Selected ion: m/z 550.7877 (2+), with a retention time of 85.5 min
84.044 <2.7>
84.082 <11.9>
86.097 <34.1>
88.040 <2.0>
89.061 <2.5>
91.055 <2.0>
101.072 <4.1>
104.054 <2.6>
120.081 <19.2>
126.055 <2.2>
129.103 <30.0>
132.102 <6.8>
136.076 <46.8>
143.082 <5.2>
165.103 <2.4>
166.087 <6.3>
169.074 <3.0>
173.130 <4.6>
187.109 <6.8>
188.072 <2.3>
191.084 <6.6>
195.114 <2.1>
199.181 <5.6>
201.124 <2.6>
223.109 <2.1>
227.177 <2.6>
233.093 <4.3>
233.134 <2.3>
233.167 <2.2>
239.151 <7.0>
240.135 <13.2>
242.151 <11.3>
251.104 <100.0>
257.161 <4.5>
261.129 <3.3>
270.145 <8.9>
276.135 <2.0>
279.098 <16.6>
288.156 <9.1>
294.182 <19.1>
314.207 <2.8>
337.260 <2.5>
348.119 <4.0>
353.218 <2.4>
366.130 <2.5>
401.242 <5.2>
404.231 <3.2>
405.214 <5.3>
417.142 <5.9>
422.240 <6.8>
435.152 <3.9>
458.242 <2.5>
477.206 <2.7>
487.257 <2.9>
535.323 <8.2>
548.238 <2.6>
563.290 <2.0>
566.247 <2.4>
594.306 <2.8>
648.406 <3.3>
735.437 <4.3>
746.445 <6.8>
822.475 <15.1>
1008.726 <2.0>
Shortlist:
* DYSSILQKF: very strong
Theoretical neutral mass: 1099.5550 Da
Share of listed intensity explained: 73%
Protein match: Formin-binding protein 1 (FNBP1, Q96RU3)
Location: 189-197
Precursor neutral mass: 1099.561 Da
Ion assignments: imm(Q-NH3) = 84.044; imm(K-NH3) = 84.082; imm(L/I) = 86.097; a1 = 88.040; imm(Q) = 101.072; imm(F) = 120.081; imm(Y) = 136.076; y1 = 166.087; int SI-CO = 173.130; int IL-CO = 199.181; int SI = 201.124; int IL = 227.177; int LQ = 242.151; a2 = 251.104; int QK = 257.161; int SSI-H2O = 270.145; b2 = 279.098; int SSI = 288.156; y2 = 294.182; int SIL = 314.207; b3-H2O = 348.119; b3 = 366.130; int SSIL = 401.242; y3-H2O = 404.231; y3-NH3 = 405.214; y3 = 422.240; b4-H2O = 435.152; y4 = 535.323; b5-H2O = 548.238; b5 = 566.247; y5 = 648.406; y6 = 735.437; y7 = 822.475

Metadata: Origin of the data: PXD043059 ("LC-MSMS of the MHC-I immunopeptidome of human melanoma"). Sample from Homo sapiens. Sample conditions: extract: MHC class I immunoprecipitated peptides. The peptides under study were measured in the absence of a protease digestion step. Data were collected on orbitrap.